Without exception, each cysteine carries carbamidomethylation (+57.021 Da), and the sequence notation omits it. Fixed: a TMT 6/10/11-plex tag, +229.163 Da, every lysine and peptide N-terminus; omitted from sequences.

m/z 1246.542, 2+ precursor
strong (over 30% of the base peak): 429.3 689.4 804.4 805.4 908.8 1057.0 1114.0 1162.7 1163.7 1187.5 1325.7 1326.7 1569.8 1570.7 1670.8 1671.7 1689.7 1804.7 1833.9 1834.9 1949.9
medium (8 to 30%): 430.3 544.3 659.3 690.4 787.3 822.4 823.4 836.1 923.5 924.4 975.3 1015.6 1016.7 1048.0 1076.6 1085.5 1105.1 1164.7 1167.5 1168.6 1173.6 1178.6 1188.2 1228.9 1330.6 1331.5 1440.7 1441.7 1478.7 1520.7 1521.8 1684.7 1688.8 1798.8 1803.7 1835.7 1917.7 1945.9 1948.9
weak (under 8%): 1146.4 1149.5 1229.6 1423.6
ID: AQPYDPNFYDETYDYGGFT [near certain]
Matched intensity: 42%; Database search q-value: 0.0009; From protein: Heterogeneous nuclear ribonucleoprotein K (HNRNPK, P61978); Protein positions: 222-240; Protein's organism: Homo sapiens; Peptide ends: one end was not made by the enzyme; Stretches of unproven order: A1-Q2, P3-Y4, P6-N7, Y15-T19
Fragment ions: b(2) 429.3, b(2) isotope 430.3, y(5) 544.3, y(6) 659.3, b(4) 689.4, b(4) isotope 690.4, b(5)-NH3 787.3, b(5) 804.4, b(5) isotope 805.4, y(7) 822.4, y(8) 923.5, b(7) 1015.6, b(7) isotope 1016.7, y(10)-H2O 1149.5, b(8) 1162.7, y(10) 1167.5, y(10) isotope 1168.6, b(9) 1325.7, y(11) 1330.6, b(10)-NH3 1423.6, b(10) 1440.7, b(11) 1569.8, b(12) 1670.8, y(14)-NH3 1671.7, y(14) 1688.8, y(15) 1803.7, b(13) 1833.9, b(14) 1948.9

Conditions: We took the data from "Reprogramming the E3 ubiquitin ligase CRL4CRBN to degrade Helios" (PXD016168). The specimen is from Homo sapiens. Recorded for this sample: run type: fraction series; strain: Jurkat; material: cells; health: T-cell acute lymphoblastic leukemia cell line; time: 4 hours; tmt channels: vehicle (DMSO) x3, ALV1 1 µM, ALV2 1 µM; fraction: 22. Digestion of the proteins employed trypsin. MS/MS on Orbitrap Fusion Lumos, fragmentation by CID. Fragments were measured at unit resolution, so match them within 0.5 m/z.